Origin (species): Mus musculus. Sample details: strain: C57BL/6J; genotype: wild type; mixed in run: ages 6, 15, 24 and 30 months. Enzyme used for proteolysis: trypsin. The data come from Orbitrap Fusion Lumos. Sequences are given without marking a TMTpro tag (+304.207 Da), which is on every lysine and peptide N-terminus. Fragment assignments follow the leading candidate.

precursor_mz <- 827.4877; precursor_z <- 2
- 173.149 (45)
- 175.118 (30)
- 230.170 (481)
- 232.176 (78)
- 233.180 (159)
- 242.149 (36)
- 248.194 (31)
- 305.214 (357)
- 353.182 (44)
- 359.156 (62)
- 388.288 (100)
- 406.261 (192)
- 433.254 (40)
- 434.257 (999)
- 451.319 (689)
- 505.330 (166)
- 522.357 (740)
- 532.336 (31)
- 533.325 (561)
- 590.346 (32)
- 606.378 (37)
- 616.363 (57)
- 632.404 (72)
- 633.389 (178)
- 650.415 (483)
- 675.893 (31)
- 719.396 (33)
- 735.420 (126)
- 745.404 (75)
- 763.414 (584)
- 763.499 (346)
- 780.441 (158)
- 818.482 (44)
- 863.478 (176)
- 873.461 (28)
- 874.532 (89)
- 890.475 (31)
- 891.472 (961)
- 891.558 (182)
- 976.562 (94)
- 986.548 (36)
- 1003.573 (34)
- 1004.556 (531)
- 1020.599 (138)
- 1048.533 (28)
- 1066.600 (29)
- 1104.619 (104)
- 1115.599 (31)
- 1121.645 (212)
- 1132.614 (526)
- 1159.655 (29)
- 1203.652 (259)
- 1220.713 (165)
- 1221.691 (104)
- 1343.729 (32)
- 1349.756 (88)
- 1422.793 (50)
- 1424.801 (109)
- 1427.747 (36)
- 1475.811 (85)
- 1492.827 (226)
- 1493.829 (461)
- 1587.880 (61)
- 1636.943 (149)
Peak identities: 451.319 y1 | 522.357 y2 | 650.415 y3 | 763.499 y4 | 891.558 y5 | 1020.599 y6 | 1121.645 y7 | 1220.713 y8 | 434.257 b1 | 533.325 b2 | 763.414 b4 | 891.472 b5 | 1004.556 b6 | 1132.614 b7 | 1203.652 b8 | 632.404 y3-H2O | 633.389 y3-NH3 | 874.532 y5-NH3 | 1003.573 y6-NH3 | 1104.619 y7-NH3 | 616.363 b3-H2O | 745.404 b4-H2O | 873.461 b5-H2O | 986.548 b6-H2O | 1115.599 b7-NH3 | 406.261 a1 | 505.330 a2 | 606.378 a3 | 735.420 a4 | 863.478 a5 | 976.562 a6 | 818.482 precursor-H2O^2 | 242.149 QL internal | 359.156 TEQ internal | 305.214 whole tag
Proposed sequence: EVTEQLQAK
Estimated probability: 99%
Error: +0.9 ppm
Matched intensity: 77%
Backbone bonds with an ion: 8 of 8
Order taken from the database: none